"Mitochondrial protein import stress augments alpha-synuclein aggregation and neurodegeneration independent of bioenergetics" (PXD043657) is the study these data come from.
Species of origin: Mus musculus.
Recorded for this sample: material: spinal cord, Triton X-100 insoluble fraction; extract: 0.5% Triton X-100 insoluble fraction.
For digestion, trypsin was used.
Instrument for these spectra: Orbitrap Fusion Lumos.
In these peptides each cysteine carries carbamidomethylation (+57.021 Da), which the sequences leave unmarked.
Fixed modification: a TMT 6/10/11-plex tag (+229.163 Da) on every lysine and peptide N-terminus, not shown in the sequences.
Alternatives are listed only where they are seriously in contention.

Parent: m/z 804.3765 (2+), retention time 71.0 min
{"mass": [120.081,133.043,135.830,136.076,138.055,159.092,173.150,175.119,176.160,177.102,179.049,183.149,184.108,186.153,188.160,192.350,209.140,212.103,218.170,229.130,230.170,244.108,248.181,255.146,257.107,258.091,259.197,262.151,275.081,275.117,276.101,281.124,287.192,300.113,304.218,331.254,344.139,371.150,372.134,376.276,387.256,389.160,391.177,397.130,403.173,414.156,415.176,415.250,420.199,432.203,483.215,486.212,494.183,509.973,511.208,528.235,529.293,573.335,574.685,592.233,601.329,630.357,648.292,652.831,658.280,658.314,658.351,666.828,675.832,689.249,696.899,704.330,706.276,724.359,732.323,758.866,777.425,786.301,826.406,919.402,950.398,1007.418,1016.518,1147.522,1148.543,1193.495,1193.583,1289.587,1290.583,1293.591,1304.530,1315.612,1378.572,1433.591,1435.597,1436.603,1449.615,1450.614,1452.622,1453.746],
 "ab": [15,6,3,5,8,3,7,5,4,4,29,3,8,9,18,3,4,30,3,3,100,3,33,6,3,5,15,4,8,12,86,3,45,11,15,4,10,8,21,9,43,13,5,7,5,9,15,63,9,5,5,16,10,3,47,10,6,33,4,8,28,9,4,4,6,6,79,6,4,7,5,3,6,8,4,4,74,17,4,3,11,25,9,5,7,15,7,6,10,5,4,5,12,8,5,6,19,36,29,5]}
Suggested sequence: GQWGFPNCRPC (secure, 99%)
Mods: only the fixed ones | Mass error: +3.0 ppm | Bond coverage: 9 of 10 | Source protein: Laminin subunit beta-2 (Lamb2, Q61292) | Protein positions: 868-878 | Specificity: one end was not made by the enzyme | Order not fixed by the main ion series: F5-P6
Assignments: {"230.170": "intact tag", "276.101": "y2", "658.351": "b4", "415.250": "b2", "287.192": "b1", "387.256": "a2", "573.335": "a3", "212.103": "PN internal", "179.049": "y1", "601.329": "b3", "1007.418": "y8", "372.134": "PNC internal", "786.301": "y6-NH3", "415.176": "y3-NH3", "1193.495": "y9", "120.081": "imm. F", "259.197": "a1", "950.398": "y7", "528.235": "PNCR internal", "630.357": "a4", "1016.518": "b7", "592.233": "y4", "275.081": "NC internal", "184.108": "PN-CO internal", "689.249": "y5-NH3", "658.314": "b9-NH3(2+)", "706.276": "y5", "133.043": "imm. C(cam)", "666.828": "b9(2+)", "258.091": "y2-H2O", "432.203": "y3", "1315.612": "b9-NH3", "391.177": "WGF internal", "1304.530": "y10-NH3", "244.108": "WG internal", "159.092": "imm. W"}